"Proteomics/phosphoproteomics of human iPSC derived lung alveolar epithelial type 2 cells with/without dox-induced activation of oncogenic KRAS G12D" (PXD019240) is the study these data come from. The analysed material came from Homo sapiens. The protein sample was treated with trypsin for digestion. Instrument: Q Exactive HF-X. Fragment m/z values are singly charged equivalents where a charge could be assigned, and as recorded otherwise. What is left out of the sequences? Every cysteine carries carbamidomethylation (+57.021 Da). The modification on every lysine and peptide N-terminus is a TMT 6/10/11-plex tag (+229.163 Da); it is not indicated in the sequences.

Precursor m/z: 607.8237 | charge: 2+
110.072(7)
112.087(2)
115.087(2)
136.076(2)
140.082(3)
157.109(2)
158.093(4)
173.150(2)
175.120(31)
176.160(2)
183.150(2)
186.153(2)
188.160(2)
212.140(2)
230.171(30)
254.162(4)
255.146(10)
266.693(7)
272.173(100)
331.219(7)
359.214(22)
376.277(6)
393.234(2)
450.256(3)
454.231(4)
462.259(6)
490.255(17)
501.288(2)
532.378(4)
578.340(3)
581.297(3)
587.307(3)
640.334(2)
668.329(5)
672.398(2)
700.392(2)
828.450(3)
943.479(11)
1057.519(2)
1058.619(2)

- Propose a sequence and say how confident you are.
    EMPLQDPR - 99%

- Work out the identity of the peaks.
  y1 175.120, y2 272.173, b1 359.214, b2 490.255, b3 587.307, b4 700.392, b5 828.450, b6 943.479, y1-H2O 157.109, y1-NH3 158.093, y2-H2O 254.162, y2-NH3 255.146, a1 331.219, a2 462.259, a4 672.398, int PLQD 454.231, R-NH3 immonium 112.087, whole tag 230.171

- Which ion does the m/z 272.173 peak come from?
  The peak at m/z 272.173 is y2: the last 2 residues (PR), charge 1+.

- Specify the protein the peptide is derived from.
  Ubiquinol-cytochrome-c reductase complex assembly factor 3 (UQCC3, Q6UW78), residues 41 to 48.